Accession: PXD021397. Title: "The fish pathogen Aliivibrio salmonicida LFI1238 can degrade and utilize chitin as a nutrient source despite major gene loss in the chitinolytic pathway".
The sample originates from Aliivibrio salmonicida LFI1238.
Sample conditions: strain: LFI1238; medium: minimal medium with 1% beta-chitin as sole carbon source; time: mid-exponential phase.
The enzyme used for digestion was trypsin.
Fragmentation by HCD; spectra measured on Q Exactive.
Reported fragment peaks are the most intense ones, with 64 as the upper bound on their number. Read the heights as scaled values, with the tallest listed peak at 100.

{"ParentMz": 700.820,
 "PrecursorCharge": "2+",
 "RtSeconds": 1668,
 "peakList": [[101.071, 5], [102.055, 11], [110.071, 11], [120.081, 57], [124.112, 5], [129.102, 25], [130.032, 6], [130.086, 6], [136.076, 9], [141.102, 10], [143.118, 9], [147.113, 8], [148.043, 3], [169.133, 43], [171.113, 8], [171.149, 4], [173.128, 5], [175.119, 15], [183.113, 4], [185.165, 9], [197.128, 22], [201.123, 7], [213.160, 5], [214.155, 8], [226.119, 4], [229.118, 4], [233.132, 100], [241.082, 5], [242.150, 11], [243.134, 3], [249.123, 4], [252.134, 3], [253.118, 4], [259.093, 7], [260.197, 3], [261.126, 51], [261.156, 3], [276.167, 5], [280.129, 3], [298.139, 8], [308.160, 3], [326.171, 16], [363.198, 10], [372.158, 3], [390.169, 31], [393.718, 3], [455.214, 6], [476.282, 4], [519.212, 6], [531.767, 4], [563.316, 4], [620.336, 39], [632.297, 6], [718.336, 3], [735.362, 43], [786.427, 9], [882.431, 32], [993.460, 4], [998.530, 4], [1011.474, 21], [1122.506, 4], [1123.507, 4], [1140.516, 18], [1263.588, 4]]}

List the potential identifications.
1. M(ox)LEEFN(deam)GSLSTR - high, 99%

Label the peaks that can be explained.
a2 = 233.132, imm. F = 120.081, b2 = 261.126, y7 = 735.362, y6 = 620.336, y8 = 882.431, b3 = 390.169, b2-CH4SO = 197.128, y9 = 1011.474, y10 = 1140.516, b3-CH4SO = 326.171, y1 = 175.119, imm. E = 102.055, y3 = 363.198, int(SL) = 201.123, int(EE) = 259.093, b4-CH4SO = 455.214, b4 = 519.212, y2 = 276.167, int(EE-H2O) = 241.082, int(SL-CO) = 173.128, y10-H2O+i = 1123.507, y4 = 476.282, y10-H2O = 1122.506, y5 = 563.316, int(SL-H2O) = 183.113, y9-H2O = 993.460, b3-H2O = 372.158, int(LE) = 243.134, y7-NH3 = 718.336